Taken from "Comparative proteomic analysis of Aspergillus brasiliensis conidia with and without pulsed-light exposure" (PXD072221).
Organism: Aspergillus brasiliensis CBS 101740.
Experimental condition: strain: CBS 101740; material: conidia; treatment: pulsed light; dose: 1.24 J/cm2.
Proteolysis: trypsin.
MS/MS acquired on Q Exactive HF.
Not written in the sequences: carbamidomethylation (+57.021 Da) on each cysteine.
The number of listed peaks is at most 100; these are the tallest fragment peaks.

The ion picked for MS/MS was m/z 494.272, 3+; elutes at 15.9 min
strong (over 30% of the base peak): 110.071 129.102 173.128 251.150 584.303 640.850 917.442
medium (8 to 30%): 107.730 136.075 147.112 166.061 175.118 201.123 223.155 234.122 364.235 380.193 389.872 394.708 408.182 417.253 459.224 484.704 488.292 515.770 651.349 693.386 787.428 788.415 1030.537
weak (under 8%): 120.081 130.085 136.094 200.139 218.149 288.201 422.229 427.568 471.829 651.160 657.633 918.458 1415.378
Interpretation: SILHIEHYANKR (prob. 0.99)
Modified residues: none
Elemental formula: C66H105N21O18
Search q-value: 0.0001
From protein: DUF676 domain-containing protein (ASPBRDRAFT_171236, A0A1L9URE2)
Organism: Aspergillus brasiliensis
Measured neutral mass: 1479.794 Da
Order not shown by the fragments: S1-I2, N10-K11
Explained peaks:
173.13: a2
584.30: y9++
251.15: int. LH
110.07: immonium H
640.85: y10++
917.44: y7
389.87: y9+++
488.29: y4
136.08: immonium Y
223.16: int. LH-CO
175.12: y1
1030.54: y8
201.12: b2
651.35: y5
515.77: y8++
788.42: y6
394.71: y6++
417.25: y3
380.19: int. HIE
459.22: y7++
693.39: b6